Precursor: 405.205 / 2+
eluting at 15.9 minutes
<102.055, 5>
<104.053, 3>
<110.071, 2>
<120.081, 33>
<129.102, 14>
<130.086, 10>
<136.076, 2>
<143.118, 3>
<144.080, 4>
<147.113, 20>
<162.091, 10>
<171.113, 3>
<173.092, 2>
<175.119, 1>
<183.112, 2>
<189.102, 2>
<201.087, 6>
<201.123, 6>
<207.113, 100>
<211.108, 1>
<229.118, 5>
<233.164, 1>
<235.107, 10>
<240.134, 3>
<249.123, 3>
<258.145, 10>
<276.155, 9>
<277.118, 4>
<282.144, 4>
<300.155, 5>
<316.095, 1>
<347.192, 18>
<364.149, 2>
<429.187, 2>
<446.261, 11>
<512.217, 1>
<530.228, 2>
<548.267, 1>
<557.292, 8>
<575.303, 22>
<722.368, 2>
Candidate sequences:
  SFEVAEK: 0.99
Mods: none; Explained intensity: 89%; Precursor neutral mass: 808.395 Da; Order not shown by the fragments: none
Annotated peaks:
* 102.06 = imm(E)
* 120.08 = imm(F)
* 129.10 = y1-H2O
* 130.09 = y1-NH3
* 143.12 = int(VA-CO)
* 147.11 = y1
* 171.11 = int(VA)
* 173.09 = int(AE-CO)
* 201.09 = int(AE)
* 201.12 = int(EV-CO)
* 207.11 = a2
* 211.11 = int(EV-H2O)
* 229.12 = int(EV)
* 235.11 = b2
* 249.12 = int(FE-CO)
* 258.15 = y2-H2O
* 276.16 = y2
* 277.12 = int(FE)
* 282.14 = int(EVA-H2O)
* 300.16 = int(EVA)
* 347.19 = y3
* 364.15 = b3
* 446.26 = y4
* 557.29 = y5-H2O
* 575.30 = y5
* 722.37 = y6

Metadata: Cleaved with trypsin. Tandem mass spectra were obtained on Q Exactive HF by means of HCD fragmentation.